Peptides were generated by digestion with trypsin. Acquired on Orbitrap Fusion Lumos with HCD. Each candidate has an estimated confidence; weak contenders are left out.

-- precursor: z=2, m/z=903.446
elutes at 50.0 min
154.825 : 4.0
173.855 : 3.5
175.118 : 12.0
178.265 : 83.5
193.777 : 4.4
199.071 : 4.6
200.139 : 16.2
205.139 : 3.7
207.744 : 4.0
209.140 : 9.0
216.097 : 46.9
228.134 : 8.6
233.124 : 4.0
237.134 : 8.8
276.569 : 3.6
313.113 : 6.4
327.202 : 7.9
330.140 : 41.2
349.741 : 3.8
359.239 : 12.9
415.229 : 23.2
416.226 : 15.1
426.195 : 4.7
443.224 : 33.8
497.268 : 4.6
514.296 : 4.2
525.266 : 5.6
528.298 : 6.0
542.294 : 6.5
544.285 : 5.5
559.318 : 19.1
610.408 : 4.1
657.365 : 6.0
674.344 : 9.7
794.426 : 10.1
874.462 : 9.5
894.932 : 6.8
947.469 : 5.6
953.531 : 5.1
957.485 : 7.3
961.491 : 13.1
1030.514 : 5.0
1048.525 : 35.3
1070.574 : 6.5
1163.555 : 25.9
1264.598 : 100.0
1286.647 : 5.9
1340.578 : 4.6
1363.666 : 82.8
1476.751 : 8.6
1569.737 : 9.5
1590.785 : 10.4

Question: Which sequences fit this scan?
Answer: SQNIVTDSSSLN(deam)AEAIR - 99%

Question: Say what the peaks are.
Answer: y1 at 175.118, b2-NH3 at 199.071, NI-CO internal at 200.139, b2 at 216.097, NI internal at 228.134, b3-NH3 at 313.113, NIV internal at 327.202, b3 at 330.140, y3 at 359.239, a4 at 415.229, b4-NH3 at 426.195, b4 at 443.224, a5 at 514.296, b5-NH3 at 525.266, b5 at 542.294, y5 at 559.318, y6 at 674.344, y8 at 874.462, parent-NH3++ at 894.932, y9 at 961.491, y10-H2O at 1030.514, y10 at 1048.525, y11 at 1163.555, y12 at 1264.598, y13 at 1363.666, y14 at 1476.751, y15 at 1590.785